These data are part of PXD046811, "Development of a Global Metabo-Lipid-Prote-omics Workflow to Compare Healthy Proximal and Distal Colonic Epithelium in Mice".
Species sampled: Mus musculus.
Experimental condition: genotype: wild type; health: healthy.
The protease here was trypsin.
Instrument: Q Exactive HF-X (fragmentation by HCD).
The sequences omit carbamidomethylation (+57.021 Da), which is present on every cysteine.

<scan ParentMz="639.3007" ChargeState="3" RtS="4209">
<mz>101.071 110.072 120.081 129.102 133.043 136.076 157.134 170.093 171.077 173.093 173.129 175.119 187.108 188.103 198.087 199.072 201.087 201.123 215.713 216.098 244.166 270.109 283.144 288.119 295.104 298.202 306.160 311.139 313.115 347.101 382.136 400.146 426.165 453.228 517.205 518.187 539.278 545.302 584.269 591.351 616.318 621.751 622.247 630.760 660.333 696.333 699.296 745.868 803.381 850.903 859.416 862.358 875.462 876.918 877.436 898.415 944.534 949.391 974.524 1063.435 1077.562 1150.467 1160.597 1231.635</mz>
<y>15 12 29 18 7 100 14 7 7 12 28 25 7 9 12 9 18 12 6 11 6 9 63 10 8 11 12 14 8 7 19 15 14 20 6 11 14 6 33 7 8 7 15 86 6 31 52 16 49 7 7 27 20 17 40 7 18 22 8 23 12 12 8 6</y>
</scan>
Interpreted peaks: y1+ = 175.12, y4+ = 545.30, y5+ = 660.33, y7+ = 875.46, y8+ = 974.52, y10+ = 1160.60, y11+ = 1231.64, y11++ = 616.32, y12++ = 696.33, y13++ = 745.87, y14++ = 803.38, y15++ = 876.92, b2+ = 311.14, b3+ = 426.17, a2+ = 283.14, int. CAD = 347.10, imm Q = 101.07, imm F = 120.08, imm C(cam) = 133.04, imm Y = 136.08
Possible identities: {"YFDVCADAVSKDELQR": "99%"}
Mods: only the fixed ones; Bonds covered: 11 of 15; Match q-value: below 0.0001; Protein match: Ceramide transfer protein (Cert1, Q9EQG9); Species: Mus musculus; Measured neutral mass: 1914.880 Da; Order not shown by the fragments: D7-A8, S10-K11, E13-Q15
Apparently also in the isolation window: QSNSYDMFMR, 2+, precursor 639.77. Ions: b2+ = 216.10, y2+ = 306.16, y3+ = 453.23, y4+ = 584.27, y5+ = 699.30, y6+ = 862.36, y7+ = 949.39, y8+ = 1063.44, y9+ = 1150.47